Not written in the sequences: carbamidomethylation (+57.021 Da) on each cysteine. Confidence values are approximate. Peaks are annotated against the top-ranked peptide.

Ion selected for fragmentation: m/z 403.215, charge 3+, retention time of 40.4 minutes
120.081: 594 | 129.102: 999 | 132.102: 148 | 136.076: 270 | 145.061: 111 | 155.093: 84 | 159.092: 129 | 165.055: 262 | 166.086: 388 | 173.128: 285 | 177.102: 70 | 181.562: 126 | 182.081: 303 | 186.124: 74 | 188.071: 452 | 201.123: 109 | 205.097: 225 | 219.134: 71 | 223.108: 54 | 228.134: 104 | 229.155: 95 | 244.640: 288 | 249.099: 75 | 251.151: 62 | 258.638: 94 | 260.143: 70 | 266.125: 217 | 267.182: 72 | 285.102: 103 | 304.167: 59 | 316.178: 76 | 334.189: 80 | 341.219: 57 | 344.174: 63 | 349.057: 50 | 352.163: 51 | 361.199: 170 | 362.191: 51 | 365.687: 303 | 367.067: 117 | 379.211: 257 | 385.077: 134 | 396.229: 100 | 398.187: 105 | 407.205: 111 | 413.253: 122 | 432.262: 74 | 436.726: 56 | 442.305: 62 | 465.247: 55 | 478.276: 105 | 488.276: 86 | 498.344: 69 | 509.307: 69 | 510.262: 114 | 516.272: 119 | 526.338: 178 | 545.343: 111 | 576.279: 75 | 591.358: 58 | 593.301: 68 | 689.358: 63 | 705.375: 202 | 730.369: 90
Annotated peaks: 132.10 [y1]; 219.13 [y2]; 478.28 [y4]; 593.30 [y5]; 266.13 [b2]; 379.21 [b3]; 516.27 [b4]; 258.64 [b4++]; 730.37 [b6]; 365.69 [b6++]; 201.12 [y2-H2O]; 576.28 [y5-NH3]; 249.10 [b2-NH3]; 361.20 [b3-H2O]; 362.19 [b3-NH3]; 488.28 [a4]; 352.16 [HVD internal]; 465.25 [LHVD internal]
Top hit: HQLHVDMKSL [99%]
Mods: none
Formula: C52H86N16O15S
Calculated monoisotopic mass: 1206.6179 Da
Cleavages seen: 7 of 9
Residues the ladder does not order: H1-Q2, M7-K8

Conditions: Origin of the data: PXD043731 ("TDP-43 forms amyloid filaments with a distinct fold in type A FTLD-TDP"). Taxon: Homo sapiens. Digestion: chymotrypsin. Data were collected with HCD fragmentation on Orbitrap Eclipse.